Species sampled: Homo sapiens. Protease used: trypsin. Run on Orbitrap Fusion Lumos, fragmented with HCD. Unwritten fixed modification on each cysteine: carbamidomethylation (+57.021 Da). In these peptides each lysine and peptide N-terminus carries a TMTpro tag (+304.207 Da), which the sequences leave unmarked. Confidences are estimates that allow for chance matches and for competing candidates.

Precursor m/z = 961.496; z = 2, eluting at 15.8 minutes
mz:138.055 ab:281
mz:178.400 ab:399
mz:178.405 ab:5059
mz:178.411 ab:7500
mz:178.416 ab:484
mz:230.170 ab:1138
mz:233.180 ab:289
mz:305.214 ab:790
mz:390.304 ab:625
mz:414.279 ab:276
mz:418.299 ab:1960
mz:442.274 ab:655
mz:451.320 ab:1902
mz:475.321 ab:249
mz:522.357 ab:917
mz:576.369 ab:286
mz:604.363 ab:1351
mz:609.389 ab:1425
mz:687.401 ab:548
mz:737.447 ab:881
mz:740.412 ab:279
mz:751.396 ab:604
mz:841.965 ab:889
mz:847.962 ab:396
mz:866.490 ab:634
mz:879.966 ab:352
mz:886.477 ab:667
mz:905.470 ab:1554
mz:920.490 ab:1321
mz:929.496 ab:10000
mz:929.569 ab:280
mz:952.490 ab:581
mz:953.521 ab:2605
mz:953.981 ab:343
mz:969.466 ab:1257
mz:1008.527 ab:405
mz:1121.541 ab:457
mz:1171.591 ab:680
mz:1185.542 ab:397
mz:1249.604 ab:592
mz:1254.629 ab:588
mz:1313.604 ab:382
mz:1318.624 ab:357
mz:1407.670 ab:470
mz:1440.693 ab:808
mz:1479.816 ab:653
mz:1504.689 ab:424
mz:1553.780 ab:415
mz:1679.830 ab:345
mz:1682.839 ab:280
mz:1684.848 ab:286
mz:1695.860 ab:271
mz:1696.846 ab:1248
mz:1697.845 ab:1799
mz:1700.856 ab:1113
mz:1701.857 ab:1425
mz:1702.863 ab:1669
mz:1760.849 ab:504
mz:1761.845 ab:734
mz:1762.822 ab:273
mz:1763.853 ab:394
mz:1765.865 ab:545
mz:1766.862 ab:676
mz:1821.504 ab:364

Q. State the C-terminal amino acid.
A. Lysine (K).

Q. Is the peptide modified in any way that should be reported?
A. Yes, it carries oxidation on M4 and dioxidation on W5.

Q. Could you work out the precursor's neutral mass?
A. The neutral mass is 1920.977 Da, from (m/z − 1.00728) × 2.

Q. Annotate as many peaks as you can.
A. 305.214 is whole tag | 390.304 is a1 | 418.299 is b1 | 451.320 is y1 | 475.321 is b2 | 522.357 is y2 | 576.369 is a3 | 604.363 is b3 | 609.389 is y3 | 687.401 is b4-CH4SO | 737.447 is y4 | 751.396 is b4 | 866.490 is y5 | 905.470 is b5-CH4SO | 929.496 is p-CH4SO^2+ | 952.490 is p-H2O^2+ | 953.521 is y6 | 969.466 is b5 | 1121.541 is b7-CH4SO | 1171.591 is y7 | 1185.542 is b7 | 1249.604 is b8-CH4SO | 1254.629 is y8-CH4SO | 1313.604 is b8 | 1318.624 is y8 | 1407.670 is b10-CH4SO | 1440.693 is y10-CH4SO | 1504.689 is y10

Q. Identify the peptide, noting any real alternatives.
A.
1) LGEM[Oxidation]W[Dioxidation]SEQSAK (90%)

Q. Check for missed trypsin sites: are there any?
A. None were missed.

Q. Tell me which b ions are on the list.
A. b1, b2, b3, b4, b5, b7 and b8.